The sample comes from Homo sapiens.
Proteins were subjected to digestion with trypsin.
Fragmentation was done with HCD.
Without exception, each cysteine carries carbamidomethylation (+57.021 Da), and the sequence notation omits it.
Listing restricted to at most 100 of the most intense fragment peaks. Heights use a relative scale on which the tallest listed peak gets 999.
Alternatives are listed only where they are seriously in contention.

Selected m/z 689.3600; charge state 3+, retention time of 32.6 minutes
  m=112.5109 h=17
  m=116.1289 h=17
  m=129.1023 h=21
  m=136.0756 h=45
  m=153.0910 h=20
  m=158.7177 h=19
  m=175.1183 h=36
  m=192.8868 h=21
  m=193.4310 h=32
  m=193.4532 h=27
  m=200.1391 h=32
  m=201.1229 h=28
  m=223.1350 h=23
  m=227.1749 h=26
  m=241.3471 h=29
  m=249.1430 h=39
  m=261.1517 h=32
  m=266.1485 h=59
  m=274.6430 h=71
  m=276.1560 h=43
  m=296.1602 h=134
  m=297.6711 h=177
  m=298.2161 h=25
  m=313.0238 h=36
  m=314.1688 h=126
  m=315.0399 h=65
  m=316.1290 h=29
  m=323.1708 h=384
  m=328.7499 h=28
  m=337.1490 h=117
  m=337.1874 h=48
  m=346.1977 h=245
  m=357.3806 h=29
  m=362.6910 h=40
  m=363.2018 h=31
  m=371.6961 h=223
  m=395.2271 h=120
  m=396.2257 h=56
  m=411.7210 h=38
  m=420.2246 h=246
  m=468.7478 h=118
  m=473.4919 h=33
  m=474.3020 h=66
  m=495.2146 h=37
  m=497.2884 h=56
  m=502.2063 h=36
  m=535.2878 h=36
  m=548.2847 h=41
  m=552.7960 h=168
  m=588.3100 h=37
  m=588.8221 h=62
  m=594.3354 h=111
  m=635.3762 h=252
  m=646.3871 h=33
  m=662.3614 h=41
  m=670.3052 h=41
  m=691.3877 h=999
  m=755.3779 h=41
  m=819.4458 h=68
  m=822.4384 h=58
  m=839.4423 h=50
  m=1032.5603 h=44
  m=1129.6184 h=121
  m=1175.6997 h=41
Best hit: QPQPPPPPPPAAAQPPPGAPR at M+1 (90%)
Share of listed intensity explained: 54%; Taxon: Homo sapiens; Precursor neutral mass: 2065.058 Da (M+1 peak); Order not fixed by the main ion series: Q1-P5, P17-P20
Peak assignments: 175.1183: y1, 249.1430: y5²⁺, 266.1485: internal PPA, 297.6711: y6²⁺, 323.1708: internal PQP, 337.1490: b3-NH3, 337.1874: internal PPAA, 346.1977: y7²⁺, 363.2018: internal PPPA, 420.2246: internal PQPP, 497.2884: y5, 548.2847: b5, 594.3354: y6, 662.3614: y14²⁺, 691.3877: y7, 819.4458: y8, 839.4423: b8, 1032.5603: y11, 1129.6184: y12